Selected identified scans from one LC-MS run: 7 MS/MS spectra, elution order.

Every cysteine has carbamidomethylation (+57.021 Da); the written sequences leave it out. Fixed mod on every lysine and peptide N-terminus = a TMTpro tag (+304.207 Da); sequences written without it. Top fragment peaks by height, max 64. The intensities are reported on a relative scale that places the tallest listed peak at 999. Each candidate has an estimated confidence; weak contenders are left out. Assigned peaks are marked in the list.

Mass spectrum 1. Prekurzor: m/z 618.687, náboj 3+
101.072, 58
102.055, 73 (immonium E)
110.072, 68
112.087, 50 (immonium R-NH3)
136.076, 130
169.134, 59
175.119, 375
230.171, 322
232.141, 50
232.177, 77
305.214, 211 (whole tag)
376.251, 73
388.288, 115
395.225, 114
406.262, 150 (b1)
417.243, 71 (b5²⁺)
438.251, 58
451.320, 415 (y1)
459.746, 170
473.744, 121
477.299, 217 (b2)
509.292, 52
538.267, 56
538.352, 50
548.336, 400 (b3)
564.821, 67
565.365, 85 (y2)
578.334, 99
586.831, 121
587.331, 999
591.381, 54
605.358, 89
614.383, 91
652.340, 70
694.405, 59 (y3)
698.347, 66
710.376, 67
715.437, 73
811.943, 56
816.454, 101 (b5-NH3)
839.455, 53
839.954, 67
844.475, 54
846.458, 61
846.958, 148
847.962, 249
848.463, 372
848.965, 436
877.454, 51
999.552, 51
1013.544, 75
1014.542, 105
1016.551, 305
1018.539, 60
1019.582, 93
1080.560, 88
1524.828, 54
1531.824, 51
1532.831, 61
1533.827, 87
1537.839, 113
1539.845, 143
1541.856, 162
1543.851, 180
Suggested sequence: TAAERPVEENK with an M+2 precursor
Conf.: confident, 99%
Lower-ranked matches: n/a
Modifications: only the fixed ones | Explained intensity: 21%

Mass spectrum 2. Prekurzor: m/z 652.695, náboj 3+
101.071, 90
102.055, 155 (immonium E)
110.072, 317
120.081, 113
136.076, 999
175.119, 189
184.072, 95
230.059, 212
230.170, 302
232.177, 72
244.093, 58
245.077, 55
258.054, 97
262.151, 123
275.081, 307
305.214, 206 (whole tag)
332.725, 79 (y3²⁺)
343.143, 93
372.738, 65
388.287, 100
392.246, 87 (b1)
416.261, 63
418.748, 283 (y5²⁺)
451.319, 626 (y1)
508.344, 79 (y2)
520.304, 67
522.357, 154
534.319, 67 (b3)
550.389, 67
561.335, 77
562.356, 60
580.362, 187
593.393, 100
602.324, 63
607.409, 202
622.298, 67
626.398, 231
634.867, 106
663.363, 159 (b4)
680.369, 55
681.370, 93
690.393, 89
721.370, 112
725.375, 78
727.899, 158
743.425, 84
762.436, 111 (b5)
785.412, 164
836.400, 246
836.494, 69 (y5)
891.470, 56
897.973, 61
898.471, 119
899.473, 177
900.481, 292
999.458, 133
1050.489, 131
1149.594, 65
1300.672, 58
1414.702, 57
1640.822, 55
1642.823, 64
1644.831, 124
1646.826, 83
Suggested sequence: SAAEVIEDGDRGK with an M+1 precursor
Conf.: confident, 99%
Lower-ranked matches: n/a
Modifications: only the fixed ones | Explained intensity: 21%

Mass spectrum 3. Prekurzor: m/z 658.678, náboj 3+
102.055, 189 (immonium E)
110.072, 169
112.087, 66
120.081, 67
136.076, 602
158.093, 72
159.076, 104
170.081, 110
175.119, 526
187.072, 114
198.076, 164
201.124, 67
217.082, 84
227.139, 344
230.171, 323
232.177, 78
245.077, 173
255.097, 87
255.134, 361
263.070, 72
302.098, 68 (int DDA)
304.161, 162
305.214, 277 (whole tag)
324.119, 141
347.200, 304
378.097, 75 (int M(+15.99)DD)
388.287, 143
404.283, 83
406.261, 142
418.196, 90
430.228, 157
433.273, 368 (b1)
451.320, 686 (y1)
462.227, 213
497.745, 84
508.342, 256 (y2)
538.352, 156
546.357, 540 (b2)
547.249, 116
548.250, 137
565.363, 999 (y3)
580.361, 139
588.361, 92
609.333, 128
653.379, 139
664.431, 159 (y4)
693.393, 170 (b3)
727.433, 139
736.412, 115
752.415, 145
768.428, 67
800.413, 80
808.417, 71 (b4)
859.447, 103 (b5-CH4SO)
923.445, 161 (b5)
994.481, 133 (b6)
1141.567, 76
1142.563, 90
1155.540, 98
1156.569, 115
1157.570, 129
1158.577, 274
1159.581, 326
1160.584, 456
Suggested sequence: QLM(+15.99)DDAADEVGGK with an M+1 precursor
Conf.: confident, 99%
Lower-ranked matches: n/a
Modifications: oxidation on M3 | Explained intensity: 34%

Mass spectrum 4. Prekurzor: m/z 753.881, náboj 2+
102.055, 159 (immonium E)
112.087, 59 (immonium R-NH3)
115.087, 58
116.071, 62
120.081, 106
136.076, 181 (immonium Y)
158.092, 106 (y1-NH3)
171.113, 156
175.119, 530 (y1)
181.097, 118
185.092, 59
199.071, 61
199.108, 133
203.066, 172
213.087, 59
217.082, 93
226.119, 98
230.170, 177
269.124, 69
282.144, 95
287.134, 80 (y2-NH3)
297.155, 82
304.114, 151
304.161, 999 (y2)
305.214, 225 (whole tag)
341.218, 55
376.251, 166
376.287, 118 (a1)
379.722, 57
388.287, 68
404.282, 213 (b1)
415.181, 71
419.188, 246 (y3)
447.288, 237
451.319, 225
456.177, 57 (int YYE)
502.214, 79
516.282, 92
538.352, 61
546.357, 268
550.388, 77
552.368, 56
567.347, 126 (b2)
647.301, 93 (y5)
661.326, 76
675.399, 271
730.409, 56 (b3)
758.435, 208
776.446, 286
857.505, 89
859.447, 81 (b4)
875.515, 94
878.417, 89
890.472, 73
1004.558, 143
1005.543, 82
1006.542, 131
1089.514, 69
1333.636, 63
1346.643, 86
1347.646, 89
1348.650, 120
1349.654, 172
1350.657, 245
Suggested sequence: VYYELDDER with an M+1 precursor
Conf.: confident, 99%
Lower-ranked matches: n/a
Modifications: only the fixed ones | Explained intensity: 37%

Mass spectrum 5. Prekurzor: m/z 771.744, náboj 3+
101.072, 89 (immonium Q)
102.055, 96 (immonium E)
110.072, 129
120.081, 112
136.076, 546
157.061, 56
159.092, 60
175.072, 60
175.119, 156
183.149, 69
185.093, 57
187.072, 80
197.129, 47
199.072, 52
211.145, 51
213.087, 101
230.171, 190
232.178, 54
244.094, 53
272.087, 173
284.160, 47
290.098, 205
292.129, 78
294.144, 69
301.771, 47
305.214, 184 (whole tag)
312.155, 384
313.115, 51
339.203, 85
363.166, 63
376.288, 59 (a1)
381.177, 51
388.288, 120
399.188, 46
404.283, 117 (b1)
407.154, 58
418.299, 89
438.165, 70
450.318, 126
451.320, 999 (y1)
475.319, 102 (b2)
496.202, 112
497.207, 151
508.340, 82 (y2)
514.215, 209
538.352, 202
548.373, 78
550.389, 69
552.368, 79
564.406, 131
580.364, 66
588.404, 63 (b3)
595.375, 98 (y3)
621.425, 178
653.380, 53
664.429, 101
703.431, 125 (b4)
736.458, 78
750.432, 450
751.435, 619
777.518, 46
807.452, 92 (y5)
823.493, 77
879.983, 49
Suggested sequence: VALDTQSLEEDPDSGK with an M+1 precursor
Conf.: confident, 99%
Lower-ranked matches: n/a
Modifications: only the fixed ones | Explained intensity: 25%

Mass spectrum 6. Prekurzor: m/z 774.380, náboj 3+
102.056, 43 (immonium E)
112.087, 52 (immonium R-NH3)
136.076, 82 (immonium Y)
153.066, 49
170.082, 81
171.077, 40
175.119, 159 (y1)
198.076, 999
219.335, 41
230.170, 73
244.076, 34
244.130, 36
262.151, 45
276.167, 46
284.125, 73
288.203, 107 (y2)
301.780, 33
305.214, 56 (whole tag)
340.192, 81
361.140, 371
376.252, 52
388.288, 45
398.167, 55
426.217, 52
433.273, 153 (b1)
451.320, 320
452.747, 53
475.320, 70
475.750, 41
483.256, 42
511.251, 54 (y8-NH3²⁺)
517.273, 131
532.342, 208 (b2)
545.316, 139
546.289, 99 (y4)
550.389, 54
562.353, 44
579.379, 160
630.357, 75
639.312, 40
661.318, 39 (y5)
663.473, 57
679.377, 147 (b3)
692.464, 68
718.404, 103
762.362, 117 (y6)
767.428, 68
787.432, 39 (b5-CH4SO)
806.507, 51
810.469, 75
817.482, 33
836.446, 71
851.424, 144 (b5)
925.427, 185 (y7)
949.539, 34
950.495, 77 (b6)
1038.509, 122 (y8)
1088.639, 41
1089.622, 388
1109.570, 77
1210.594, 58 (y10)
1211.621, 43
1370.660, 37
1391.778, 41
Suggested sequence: QVM(+15.99)N(+0.98)GVCTALYTDEELR with an M+1 precursor
Conf.: probable, 90%
Lower-ranked matches: n/a
Modifications: oxidation on M3 and deamidation on N4 | Explained intensity: 30%

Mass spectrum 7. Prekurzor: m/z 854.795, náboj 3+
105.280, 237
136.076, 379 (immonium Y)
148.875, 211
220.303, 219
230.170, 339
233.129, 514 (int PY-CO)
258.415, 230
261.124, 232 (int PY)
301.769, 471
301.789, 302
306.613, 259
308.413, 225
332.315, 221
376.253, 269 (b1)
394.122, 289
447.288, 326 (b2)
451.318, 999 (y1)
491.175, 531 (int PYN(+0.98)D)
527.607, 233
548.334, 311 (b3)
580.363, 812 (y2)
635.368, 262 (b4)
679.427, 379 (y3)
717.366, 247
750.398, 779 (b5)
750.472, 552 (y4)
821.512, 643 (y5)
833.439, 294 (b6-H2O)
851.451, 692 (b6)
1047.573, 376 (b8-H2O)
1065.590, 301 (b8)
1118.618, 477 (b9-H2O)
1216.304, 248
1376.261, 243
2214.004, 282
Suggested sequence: AATSDTLTAPYN(+0.98)DIAAVEK with an M+2 precursor
Conf.: probable, 85%
Lower-ranked matches: AATSDTLTAPYNDIAAVEK with an M+3 precursor [unlikely, 5%]
Either deamidation, or the instrument picked a heavier isotope.
Modifications: deamidation on N12 | Explained intensity: 68%

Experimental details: organism=Arabidopsis thaliana. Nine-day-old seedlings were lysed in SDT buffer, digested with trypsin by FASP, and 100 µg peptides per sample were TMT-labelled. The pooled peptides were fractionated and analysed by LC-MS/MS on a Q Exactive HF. Recorded for this sample: material: seedlings; medium: MS solid medium. Peptides were generated by digestion with trypsin. Run on Q Exactive HF, fragmented with HCD.